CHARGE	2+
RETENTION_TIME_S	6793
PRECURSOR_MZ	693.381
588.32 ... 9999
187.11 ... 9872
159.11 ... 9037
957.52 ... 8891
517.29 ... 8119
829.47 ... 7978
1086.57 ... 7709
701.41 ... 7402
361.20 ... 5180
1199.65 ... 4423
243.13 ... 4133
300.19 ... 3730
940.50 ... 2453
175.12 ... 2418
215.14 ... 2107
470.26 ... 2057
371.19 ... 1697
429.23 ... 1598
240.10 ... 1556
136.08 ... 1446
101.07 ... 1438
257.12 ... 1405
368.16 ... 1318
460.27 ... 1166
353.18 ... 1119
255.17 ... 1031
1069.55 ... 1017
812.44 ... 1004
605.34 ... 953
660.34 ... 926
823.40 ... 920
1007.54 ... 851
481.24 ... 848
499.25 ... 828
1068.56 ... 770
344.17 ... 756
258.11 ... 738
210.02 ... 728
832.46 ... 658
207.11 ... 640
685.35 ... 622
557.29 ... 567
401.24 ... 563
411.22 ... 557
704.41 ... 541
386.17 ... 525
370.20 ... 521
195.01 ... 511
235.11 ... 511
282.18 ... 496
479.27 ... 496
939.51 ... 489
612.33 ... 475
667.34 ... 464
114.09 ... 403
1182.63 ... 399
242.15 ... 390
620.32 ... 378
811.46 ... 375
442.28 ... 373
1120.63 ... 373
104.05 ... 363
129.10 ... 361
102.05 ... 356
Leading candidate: SVLEQQLAGVWR, 99%
Modifications: none | Explained intensity: 90% | Bonds covered: 10 of 11 | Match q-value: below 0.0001 | Organism: Pseudomonas aeruginosa | Precursor neutral mass: 1384.747 Da | Order taken from the database: S1-V2
Peak identities: 101.07 = imm Q, 102.05 = imm E, 159.11 = a2, 175.12 = y1, 187.11 = b2, 215.14 = internal LE-CO, 240.10 = internal EQ-H2O, 242.15 = internal QL, 243.13 = internal LE, 257.12 = internal QQ, 258.11 = internal EQ, 282.18 = b3-H2O, 300.19 = b3, 344.17 = y2-NH3, 353.18 = internal LEQ-H2O, 361.20 = y2, 368.16 = internal EQQ-H2O, 371.19 = internal LEQ, 386.17 = internal EQQ, 401.24 = a4, 411.22 = b4-H2O, 429.23 = b4, 460.27 = y3, 470.26 = internal VLEQ, 479.27 = y8^2, 499.25 = internal LEQQ, 517.29 = y4, 557.29 = b5, 588.32 = y5, 667.34 = b6-H2O, 685.35 = b6, 701.41 = y6, 812.44 = y7-NH3, 829.47 = y7, 940.50 = y8-NH3, 957.52 = y8, 1007.54 = b10-H2O, 1068.56 = y9-H2O, 1069.55 = y9-NH3, 1086.57 = y9, 1182.63 = y10-NH3, 1199.65 = y10

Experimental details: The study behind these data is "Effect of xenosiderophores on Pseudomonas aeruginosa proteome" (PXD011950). Taxonomy: Pseudomonas aeruginosa PAO1. Recorded for this sample: strain: PAO1; material: cell lysate; medium: iron-starvation medium. The peptides come from proteins digested with trypsin. Spectra were acquired on Q Exactive.